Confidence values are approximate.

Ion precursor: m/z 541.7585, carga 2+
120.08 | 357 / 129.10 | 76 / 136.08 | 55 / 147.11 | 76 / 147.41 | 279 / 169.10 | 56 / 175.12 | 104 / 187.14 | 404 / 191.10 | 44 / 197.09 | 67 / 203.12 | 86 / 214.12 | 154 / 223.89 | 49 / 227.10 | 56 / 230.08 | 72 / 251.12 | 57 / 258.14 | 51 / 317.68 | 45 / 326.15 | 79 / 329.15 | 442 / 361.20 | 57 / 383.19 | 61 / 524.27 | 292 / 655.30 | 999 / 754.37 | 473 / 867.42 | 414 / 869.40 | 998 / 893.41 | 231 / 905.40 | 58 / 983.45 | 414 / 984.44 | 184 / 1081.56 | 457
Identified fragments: [(175.12, "y1"), (361.20, "y2"), (524.27, "y3"), (655.30, "y4"), (754.37, "y5"), (869.40, "y6"), (983.45, "y7"), (214.12, "b2"), (329.15, "b3"), (197.09, "b2-NH3"), (230.08, "int. ND"), (136.08, "Y immonium")]
Matches:
- VNDVMYWR | confident, 99%
Mods: none | Monoisotopic mass: 1081.5015 Da | Error: +0.9 ppm | Matched intensity: 57% | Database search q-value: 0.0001 | Protein: Piezo-type mechanosensitive ion channel component isoform X1 (LOC113493259, A0A7E5VF81) | Neutral mass: 1081.502 Da | Order not fixed by the main ion series: none

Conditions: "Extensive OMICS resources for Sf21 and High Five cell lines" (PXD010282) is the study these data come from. The study covers Spodoptera frugiperda and Trichoplusia ni. The sample: strain: High Five; material: cells; extract: tryptic peptides, high pH reversed-phase prefractionated; method: MaxQuant Andromeda peak list, HCD FTMS. The digestion used trypsin. Peaks come from MaxQuant's processed lists, in which most multiply charged fragments are given as 1+.